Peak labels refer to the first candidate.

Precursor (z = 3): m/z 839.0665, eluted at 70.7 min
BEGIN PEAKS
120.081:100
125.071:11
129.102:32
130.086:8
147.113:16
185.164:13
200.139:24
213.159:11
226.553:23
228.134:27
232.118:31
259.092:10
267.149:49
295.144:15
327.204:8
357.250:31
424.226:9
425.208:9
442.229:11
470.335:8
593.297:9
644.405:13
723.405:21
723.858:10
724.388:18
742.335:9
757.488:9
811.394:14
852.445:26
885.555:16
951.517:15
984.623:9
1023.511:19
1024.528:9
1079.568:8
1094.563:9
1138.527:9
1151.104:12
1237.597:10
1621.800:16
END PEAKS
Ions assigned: 147.113 -> y1; 357.250 -> y3; 470.335 -> y4; 1621.800 -> y13; 811.394 -> y13++; 295.144 -> b2; 129.102 -> y1-H2O; 130.086 -> y1-NH3; 267.149 -> a2; 120.081 -> immonium F
Matches:
* FFEENNISEEEQEEYKLPLK: probable, 90%
PTMs: none; Chemical formula: C113H167N25O40; Mass error: -1.0 ppm; Explained intensity: 41%; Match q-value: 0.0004; Protein: Polyribonucleotide nucleotidyltransferase (pnp, H9U9Z9); Observed mass: 2514.178 Da; Residues whose order the peaks leave open: E3-I7, S8-K16, P18-L19

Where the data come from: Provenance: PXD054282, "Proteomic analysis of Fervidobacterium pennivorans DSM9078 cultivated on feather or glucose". The specimen is from Fervidobacterium pennivorans DSM 9078. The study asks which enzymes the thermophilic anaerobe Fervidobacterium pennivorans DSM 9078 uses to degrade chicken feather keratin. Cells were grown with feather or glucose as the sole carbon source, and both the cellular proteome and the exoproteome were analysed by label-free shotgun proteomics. The sample: strain: DSM 9078; genome: CP003260. Proteolysis was carried out with trypsin. Instrument of acquisition: Orbitrap Exploris 480.